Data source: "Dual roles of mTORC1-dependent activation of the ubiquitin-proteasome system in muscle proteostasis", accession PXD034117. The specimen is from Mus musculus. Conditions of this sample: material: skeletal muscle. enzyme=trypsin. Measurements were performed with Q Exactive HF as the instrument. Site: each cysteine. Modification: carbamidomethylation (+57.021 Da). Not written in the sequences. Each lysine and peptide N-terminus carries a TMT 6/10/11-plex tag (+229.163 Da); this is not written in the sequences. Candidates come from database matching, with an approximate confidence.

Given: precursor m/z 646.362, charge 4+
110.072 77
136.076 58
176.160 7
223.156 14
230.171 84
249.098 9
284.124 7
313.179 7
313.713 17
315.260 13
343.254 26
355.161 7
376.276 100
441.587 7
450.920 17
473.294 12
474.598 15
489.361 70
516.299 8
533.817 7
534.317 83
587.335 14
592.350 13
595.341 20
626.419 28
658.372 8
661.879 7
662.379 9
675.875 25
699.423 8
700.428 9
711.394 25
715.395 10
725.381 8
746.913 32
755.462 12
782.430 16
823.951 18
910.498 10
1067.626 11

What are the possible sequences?
LHDKDPGEAAATYEHIK
Certainty: very high, 99%

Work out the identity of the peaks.
110.072 (immonium H) | 136.076 (immonium Y) | 230.171 (intact tag) | 284.124 (int. PGE) | 313.713 (y3++) | 315.260 (a1+) | 343.254 (b1+) | 355.161 (int. PGEA) | 376.276 (y1+) | 450.920 (b8+++) | 473.294 (int. DK) | 474.598 (b9+++) | 489.361 (y2+) | 534.317 (b5++) | 595.341 (b3+) | 626.419 (y3+) | 675.875 (b8++) | 711.394 (b9++) | 725.381 (int. HDKD) | 746.913 (b10++) | 755.462 (y4+) | 782.430 (b11++) | 823.951 (b12-H2O++) | 1067.626 (b5+)

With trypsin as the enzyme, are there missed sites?
Missed cleavage count: 1; located after K4.

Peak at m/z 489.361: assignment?
The signal at m/z 489.361 corresponds to y2+, namely the last 2 residues (IK), charge 1+.